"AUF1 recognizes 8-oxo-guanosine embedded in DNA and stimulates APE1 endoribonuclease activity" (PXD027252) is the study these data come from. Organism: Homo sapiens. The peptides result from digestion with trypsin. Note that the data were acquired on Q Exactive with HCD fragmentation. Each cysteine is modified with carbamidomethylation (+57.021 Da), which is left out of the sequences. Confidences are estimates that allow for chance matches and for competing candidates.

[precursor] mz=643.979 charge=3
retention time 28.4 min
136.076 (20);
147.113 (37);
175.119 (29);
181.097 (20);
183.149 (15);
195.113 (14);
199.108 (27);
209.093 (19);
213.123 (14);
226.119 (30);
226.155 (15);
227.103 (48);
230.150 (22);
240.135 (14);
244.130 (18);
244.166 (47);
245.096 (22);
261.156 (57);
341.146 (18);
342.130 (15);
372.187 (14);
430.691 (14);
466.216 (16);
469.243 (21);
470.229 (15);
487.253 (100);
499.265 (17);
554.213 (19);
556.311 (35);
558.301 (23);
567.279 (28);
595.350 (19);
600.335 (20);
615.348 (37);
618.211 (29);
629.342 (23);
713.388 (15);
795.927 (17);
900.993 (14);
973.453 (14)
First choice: KETKPEPM[Oxidation]EEDLPENK
Confidence: 0.90
Other candidates: none found
Mods: oxidation on M8
Elemental formula: C81H132N20O32S
Calculated monoisotopic mass: 1928.9037 Da
Share of listed intensity explained: 40%
Cleavages seen: 6 of 15
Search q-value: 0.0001
Protein: Stress-induced-phosphoprotein 1 (STIP1, P31948)
Protein positions: 207-222
Taxon: Homo sapiens
Peak labels:
y(1)+	147.113
y(2)+	261.156
y(4)+	487.253
y(4)++	244.130
y(5)+	600.335
y(8)+	973.453
b(6)+	713.388
y(3)-H2O+	372.187
y(4)-H2O+	469.243
y(4)-NH3+	470.229
b(2)-H2O+	240.135
a(2)+	230.150
int. PEN	341.146
int. PM[Oxidation]EED	618.211